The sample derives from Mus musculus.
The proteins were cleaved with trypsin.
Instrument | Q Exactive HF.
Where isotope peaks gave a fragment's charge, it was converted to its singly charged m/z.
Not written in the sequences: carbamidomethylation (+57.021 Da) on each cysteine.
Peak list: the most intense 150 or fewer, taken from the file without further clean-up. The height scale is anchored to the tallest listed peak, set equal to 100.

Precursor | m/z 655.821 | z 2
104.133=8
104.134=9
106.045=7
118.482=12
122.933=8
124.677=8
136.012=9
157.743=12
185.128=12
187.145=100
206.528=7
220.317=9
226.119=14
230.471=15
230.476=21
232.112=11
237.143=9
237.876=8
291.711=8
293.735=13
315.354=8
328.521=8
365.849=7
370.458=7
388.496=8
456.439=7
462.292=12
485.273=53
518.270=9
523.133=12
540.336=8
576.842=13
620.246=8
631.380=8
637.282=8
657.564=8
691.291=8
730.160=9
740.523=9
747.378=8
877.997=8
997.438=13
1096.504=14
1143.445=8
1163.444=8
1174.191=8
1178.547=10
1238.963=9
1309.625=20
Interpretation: TIDSFTQNQTR (prob. 90%)
Modifications: none | Calculated mass: 1309.6262 Da | Matched intensity: 21% | Backbone bonds with an ion: 3 of 10 | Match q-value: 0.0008 | Observed mass: 1309.627 Da
Labelled peaks: 518.270: y4, 747.378: y6, 1096.504: y9, 187.145: a2